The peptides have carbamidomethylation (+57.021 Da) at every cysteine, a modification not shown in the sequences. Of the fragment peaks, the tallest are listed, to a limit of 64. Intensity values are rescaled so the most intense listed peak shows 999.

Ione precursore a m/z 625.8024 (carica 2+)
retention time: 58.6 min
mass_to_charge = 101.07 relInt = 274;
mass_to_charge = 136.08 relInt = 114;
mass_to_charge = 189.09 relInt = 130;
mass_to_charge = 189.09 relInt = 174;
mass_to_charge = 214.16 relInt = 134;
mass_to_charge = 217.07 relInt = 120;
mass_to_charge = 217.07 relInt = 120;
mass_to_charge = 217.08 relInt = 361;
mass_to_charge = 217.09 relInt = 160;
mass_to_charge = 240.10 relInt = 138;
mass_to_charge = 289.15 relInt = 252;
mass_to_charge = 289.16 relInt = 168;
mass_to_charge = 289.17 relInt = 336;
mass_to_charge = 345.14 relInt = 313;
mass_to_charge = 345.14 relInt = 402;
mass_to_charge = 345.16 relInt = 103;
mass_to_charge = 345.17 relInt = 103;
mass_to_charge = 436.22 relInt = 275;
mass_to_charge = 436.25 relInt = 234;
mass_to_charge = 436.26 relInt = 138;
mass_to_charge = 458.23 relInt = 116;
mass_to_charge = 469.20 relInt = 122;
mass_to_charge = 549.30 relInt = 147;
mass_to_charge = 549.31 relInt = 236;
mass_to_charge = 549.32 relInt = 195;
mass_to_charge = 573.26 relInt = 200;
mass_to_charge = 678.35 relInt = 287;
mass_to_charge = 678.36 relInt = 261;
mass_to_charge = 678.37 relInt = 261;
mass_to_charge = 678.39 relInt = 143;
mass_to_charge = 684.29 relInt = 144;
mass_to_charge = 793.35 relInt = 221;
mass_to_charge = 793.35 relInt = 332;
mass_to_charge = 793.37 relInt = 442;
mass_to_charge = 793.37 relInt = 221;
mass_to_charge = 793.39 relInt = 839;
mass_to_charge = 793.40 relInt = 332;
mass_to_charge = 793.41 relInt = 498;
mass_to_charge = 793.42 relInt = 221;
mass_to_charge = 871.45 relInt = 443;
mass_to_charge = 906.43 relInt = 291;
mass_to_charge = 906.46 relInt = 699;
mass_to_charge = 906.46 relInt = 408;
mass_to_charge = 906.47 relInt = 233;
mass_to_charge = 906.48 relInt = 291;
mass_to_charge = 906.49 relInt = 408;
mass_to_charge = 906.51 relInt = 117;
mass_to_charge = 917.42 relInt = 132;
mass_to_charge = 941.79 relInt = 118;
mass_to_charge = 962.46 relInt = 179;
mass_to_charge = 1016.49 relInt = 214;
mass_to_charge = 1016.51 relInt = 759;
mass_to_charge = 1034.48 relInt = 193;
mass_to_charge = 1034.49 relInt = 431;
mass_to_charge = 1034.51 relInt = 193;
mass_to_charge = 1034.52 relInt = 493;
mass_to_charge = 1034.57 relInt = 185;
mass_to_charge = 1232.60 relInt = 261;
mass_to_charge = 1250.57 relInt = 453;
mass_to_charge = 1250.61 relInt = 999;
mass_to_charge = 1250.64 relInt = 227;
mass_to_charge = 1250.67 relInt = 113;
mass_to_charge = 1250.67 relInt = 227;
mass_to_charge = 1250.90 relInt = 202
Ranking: {"SEQLDELFGGR": "very high"}
Chemical formula: C53H83N15O20; Error: -2.9 ppm; Bonds covered: 6 of 10; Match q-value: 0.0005
What each peak is: {"y3": 289.16, "y5": 549.31, "y6": 678.36, "y7": 793.39, "y8": 906.46, "y9": 1034.52, "b2": 217.08, "b3": 345.14, "b4": 458.23, "b5": 573.26, "b8": 962.46, "y9-18": 1016.51, "b6-18": 684.29, "a2": 189.09, "precursor": 1250.61}

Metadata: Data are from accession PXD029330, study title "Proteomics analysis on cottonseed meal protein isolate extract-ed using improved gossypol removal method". Sample organism: Gossypium hirsutum. The study developed an alkaline extraction with an acidified ethanol gossypol-removal step to make a cottonseed meal protein isolate fit for human food. Label-free shotgun proteomics compared the isolate before and after gossypol removal, with three biological replicates each. Digestibility fractions from an in vitro pepsin and trypsin/chymotrypsin assay were also profiled. Sample conditions: material: cottonseed meal protein isolate; treatment: gossypol removal (phosphoric acid in ethanol). Proteins were digested with trypsin. MS/MS acquired on TripleTOF 6600.